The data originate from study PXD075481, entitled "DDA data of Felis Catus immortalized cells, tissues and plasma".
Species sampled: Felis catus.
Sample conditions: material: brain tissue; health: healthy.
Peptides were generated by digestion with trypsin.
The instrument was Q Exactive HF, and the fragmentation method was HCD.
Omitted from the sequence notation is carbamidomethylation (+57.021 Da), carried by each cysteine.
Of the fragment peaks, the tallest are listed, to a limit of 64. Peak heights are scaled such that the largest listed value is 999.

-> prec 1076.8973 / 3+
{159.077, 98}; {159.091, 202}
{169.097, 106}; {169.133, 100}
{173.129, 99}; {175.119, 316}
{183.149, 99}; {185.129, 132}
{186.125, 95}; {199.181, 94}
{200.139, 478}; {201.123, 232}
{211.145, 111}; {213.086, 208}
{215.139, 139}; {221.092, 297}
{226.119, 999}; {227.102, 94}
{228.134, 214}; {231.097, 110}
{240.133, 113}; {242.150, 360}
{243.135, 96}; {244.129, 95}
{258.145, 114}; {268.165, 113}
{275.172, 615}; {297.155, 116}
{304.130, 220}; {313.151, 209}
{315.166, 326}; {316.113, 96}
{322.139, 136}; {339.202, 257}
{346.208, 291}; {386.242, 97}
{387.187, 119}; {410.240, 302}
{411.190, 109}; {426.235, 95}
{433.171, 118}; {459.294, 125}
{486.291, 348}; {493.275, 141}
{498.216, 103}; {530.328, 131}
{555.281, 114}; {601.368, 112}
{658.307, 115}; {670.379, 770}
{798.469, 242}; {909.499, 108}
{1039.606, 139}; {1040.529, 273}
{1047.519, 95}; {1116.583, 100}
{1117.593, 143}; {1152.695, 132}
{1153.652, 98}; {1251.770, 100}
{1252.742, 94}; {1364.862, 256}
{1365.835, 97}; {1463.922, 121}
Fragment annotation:
486.291	y4
670.379	y6
798.469	y7
1039.606	y9
1152.695	y10
1251.770	y11
1364.862	y12
1463.922	y13
221.092	b2
322.139	b3
909.499	y8-NH3
304.130	b3-H2O
433.171	b4-H2O
410.240	int(KPSP)
411.190	int(PSPE)
493.275	int(LLEH)
Ranked matches:
1) YGTECTLGYLDLLEHVLVILQKPSPELK - fairly high, 90%
Elemental formula: C148H238N34O44S; Theoretical neutral mass: 3227.7152 Da; Matched intensity: 29%; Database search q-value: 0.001; Species: Felis catus; Observed mass: 3227.670 Da; Residues whose order the peaks leave open: Y1-G2, E4-H15, L20-Q21, P23-S24, P25-K28